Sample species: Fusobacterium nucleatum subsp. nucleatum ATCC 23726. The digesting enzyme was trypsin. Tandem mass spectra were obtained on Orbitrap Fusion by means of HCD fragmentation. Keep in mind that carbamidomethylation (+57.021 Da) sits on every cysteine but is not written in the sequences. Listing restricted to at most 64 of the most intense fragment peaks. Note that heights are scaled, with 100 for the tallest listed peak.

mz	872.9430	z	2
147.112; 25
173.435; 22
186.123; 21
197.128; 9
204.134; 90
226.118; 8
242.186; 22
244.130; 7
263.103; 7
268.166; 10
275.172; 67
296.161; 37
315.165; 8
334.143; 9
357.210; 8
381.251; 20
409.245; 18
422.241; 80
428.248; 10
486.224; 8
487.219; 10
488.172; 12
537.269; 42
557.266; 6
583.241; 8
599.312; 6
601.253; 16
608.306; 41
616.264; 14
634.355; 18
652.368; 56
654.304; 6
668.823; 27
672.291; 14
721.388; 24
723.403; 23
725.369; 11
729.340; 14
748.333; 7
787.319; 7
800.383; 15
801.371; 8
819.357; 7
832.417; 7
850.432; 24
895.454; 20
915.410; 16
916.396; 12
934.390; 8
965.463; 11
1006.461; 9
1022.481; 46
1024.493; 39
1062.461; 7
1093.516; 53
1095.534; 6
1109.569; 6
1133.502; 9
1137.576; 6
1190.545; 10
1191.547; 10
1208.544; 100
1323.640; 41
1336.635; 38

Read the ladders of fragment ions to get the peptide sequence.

Charge 2+ and m/z 872.9430 put the neutral mass of the precursor at 1743.871 Da.

The y ions, taken from the C-terminus, build up from water plus a proton (19.018):
y1 147.112: +128.094 = K
y2 204.134: +57.022 = G
y3 275.172: +71.038 = A
y4 422.241: +147.069 = F
y5 537.269: +115.028 = D
y6 608.306: +71.037 = A
y7 721.388: +113.082 = L/I
y8 850.432: +129.044 = E
y9 965.463: +115.031 = D
y10 1022.481: +57.018 = G
y11 1093.516: +71.035 = A
y12 1208.544: +115.028 = D
y13 1336.635: +128.091 = K
From: last y ion; to: whole peptide (MH+); difference: 408.24 = unidentified residues

For the b series, read from the N-terminus and start from a proton (1.007):
b? 296.161: +295.154 = unidentified residues
b? 409.245: +113.084 = L/I
b? 652.368: +243.123 = tentatively D + K, or R + S, order unknown
b? 723.403: +71.035 = A
b? 895.454: +172.051 = tentatively D + G, order unknown
b? 1024.493: +129.039 = E
b? 1137.576: +113.083 = L/I
b? 1323.640: +186.064 = tentatively W, or A + D, or E + G, order unknown

So far the sequence reads {295.154}LKDAGDELADFAGK, with masses in place of the unread parts. L stands for leucine or isoleucine, which have the same mass.

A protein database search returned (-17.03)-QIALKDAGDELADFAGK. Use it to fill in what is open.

(-17.03)-QIA accounts for the 295.154 gap (calc. 295.153).
Peptide mass: 1743.868 Da (calculated).

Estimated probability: 99%
Peak identities: 147.11 y1; 186.12 y2-H2O; 197.13 a2; 204.13 y2; 242.19 internal-LK; 244.13 internal-KD; 263.10 internal-DF; 268.17 a3; 275.17 y3; 296.16 b3; 315.17 internal-KDA; 334.14 internal-ADF; 381.25 a4; 409.25 b4; 422.24 y4; 428.25 internal-ALKD; 537.27 y5; 608.31 y6; 634.36 b6-H2O; 652.37 b6; 668.82 y13 2+; 721.39 y7; 723.40 b7; 725.37 y14 2+; 832.42 y8-H2O; 850.43 y8; 895.45 b9; 965.46 y9; 1022.48 y10; 1024.49 b10; 1093.52 y11; 1137.58 b11; 1190.55 y12-H2O; 1191.55 y12-H2O iso1; 1208.54 y12; 1323.64 b13; 1336.64 y13